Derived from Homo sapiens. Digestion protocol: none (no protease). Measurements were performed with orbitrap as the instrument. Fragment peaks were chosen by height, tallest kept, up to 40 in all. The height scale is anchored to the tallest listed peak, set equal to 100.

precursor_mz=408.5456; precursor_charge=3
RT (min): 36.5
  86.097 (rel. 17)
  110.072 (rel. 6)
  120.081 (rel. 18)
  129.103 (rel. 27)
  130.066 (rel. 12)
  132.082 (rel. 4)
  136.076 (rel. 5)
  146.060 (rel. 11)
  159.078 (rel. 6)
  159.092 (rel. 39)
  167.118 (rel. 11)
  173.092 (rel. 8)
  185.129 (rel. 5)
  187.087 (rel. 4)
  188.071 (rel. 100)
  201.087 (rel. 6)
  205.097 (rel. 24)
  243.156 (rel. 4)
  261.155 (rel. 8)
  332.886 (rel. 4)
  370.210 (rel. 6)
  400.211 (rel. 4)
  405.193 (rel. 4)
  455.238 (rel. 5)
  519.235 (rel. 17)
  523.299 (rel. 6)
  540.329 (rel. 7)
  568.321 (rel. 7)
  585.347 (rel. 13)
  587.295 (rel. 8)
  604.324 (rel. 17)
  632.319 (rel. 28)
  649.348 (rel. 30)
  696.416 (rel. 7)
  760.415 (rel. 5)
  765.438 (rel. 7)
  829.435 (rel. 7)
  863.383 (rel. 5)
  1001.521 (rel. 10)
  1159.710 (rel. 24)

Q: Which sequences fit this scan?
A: RTM(ox)NIKSATW
Certainty: 0.99
Also possible: none found

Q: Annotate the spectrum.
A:
86.097  Imm-L/I
159.092  Imm-W
187.087  y1-H2O
205.097  y1
405.193  b3
455.238  b4-CH4SO
519.235  b4
568.321  b5-CH4SO
604.324  a5
632.319  b5
696.416  b6-CH4SO
760.415  b6
829.435  b7-H2O
1001.521  b9-H2O

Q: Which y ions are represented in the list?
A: y1.

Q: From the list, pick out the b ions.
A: b3, b4, b5 and b6.

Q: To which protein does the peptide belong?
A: Hypoxia-inducible factor 1-alpha (HIF1A, Q16665), residues 180 to 189.